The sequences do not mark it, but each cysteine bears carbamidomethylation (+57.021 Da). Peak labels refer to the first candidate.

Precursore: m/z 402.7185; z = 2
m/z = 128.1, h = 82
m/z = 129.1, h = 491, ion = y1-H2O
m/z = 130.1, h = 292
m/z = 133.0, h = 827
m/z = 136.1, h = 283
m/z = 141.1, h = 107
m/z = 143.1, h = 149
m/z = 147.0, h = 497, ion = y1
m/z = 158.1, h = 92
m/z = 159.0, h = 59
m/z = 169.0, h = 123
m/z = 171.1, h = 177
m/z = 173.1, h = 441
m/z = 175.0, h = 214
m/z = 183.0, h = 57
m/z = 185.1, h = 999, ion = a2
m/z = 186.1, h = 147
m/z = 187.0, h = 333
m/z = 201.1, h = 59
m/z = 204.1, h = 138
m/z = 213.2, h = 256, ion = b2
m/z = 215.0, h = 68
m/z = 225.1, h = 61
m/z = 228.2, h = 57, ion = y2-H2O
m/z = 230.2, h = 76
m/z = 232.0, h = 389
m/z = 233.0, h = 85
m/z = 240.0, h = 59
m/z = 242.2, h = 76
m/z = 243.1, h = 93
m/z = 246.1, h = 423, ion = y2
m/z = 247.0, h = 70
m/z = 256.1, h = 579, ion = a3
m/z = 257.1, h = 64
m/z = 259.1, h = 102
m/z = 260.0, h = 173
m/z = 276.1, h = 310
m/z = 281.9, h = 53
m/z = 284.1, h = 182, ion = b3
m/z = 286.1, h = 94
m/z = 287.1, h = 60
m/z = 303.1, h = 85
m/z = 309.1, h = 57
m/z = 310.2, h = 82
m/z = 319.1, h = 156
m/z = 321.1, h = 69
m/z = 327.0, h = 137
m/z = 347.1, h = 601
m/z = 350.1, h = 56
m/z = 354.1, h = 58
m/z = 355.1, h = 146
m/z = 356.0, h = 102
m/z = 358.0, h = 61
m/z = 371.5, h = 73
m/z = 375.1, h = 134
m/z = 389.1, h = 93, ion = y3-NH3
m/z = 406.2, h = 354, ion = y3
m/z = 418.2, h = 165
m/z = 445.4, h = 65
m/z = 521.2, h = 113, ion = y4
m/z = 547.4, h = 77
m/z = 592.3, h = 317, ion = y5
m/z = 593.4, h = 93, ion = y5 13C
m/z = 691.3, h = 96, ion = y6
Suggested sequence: LVADCVK
Probability: 99%
Competing matches: none
Formula: C34H61N9O11S
Monoisotopic mass: 803.4211 Da
Mass error: +1.6 ppm
Protein match: RAF proto-oncogene serine/threonine-protein kinase (Raf1, P11345)
Organism: Rattus norvegicus
Measured neutral mass: 803.422 Da
Residues the ladder does not order: none

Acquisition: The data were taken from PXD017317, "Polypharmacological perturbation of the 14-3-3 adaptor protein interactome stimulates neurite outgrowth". The sample analysed here came from Rattus norvegicus. enzyme=trypsin. The instrument in this experiment was Orbitrap Fusion. The fragment scans are low resolution (about ±0.5 m/z).